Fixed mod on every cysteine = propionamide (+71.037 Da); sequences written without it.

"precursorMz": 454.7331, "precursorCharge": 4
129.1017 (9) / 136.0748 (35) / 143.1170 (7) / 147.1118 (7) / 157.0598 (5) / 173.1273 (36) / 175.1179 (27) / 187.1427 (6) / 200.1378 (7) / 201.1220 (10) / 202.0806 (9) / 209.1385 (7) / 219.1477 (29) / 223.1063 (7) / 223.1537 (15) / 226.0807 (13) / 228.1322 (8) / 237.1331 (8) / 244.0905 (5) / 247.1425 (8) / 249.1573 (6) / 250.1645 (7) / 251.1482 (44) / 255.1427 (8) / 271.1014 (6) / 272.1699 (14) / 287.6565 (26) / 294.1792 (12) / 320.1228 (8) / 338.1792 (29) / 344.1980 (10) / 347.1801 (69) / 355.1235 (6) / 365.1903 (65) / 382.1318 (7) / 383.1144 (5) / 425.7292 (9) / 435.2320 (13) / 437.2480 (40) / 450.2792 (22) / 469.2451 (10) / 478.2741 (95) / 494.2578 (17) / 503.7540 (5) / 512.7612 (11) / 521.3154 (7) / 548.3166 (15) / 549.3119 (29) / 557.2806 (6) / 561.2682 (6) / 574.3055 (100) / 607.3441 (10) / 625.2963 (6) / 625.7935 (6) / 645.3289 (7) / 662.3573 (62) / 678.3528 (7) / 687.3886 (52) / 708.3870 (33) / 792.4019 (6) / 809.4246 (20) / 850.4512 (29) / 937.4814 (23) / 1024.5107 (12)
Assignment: HLNLAENSSYIHVYR, 99%
Elemental formula: C81H122N24O24
Error: -1.7 ppm
Bonds covered: 13 of 14
Protein: Protein kinase C and casein kinase substrate in neurons protein 1 (PACSIN1, Q9BY11)
Position in protein: 255-269
Protein's organism: Homo sapiens
Precursor neutral mass: 1814.903 Da
Ions assigned:
129.1017 (9) [n/a] / 136.0748 (35) [immonium Y] / 143.1170 (7) [n/a] / 147.1118 (7) [n/a] / 157.0598 (5) [n/a] / 173.1273 (36) [n/a] / 175.1179 (27) [y1+] / 187.1427 (6) [n/a] / 200.1378 (7) [int(LN-CO)] / 201.1220 (10) [n/a] / 202.0806 (9) [int(NS)] / 209.1385 (7) [int(HV-CO)] / 219.1477 (29) [n/a] / 223.1063 (7) [n/a] / 223.1537 (15) [a2+] / 226.0807 (13) [int(EN-H2O)] / 228.1322 (8) [int(LN)] / 237.1331 (8) [int(HV)] / 244.0905 (5) [int(EN)] / 247.1425 (8) [n/a] / 249.1573 (6) [n/a] / 250.1645 (7) [n/a] / 251.1482 (44) [b2+] / 255.1427 (8) [n/a] / 271.1014 (6) [n/a] / 272.1699 (14) [n/a] / 287.6565 (26) [y4++] / 294.1792 (12) [n/a] / 320.1228 (8) [n/a] / 338.1792 (29) [y2+] / 344.1980 (10) [y5++] / 347.1801 (69) [b3-H2O+] / 355.1235 (6) [n/a] / 365.1903 (65) [b3+] / 382.1318 (7) [n/a] / 383.1144 (5) [n/a] / 425.7292 (9) [y6++] / 435.2320 (13) [n/a] / 437.2480 (40) [y3+] / 450.2792 (22) [a4+] / 469.2451 (10) [y7++] / 478.2741 (95) [b4+] / 494.2578 (17) [n/a] / 503.7540 (5) [y8-H2O++] / 512.7612 (11) [y8++] / 521.3154 (7) [a5+] / 548.3166 (15) [n/a] / 549.3119 (29) [b5+] / 557.2806 (6) [y4-NH3+] / 561.2682 (6) [y9-NH3++] / 574.3055 (100) [y4+] / 607.3441 (10) [n/a] / 625.2963 (6) [y10-H2O++] / 625.7935 (6) [y10-NH3++] / 645.3289 (7) [n/a] / 662.3573 (62) [n/a] / 678.3528 (7) [b6+] / 687.3886 (52) [y5+] / 708.3870 (33) [n/a] / 792.4019 (6) [b7+] / 809.4246 (20) [n/a] / 850.4512 (29) [y6+] / 937.4814 (23) [y7+] / 1024.5107 (12) [y8+]
Apparently also in the isolation window: VFNLYPR/2 at m/z 454.75, with b2+ 247.1425, y2+ 272.1699, y3+ 435.2320, y4+ 548.3166, y5+ 662.3573, y6+ 809.4246

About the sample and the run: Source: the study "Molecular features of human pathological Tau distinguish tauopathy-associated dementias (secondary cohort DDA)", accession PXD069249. Taxon: Homo sapiens. Conditions of this sample: material: brain tissue, Brodmann area 39; extract: sarkosyl-insoluble fraction; clinical group: corticobasal degeneration. Proteins were subjected to digestion with trypsin. Fragmentation by HCD; spectra measured on Q Exactive HF.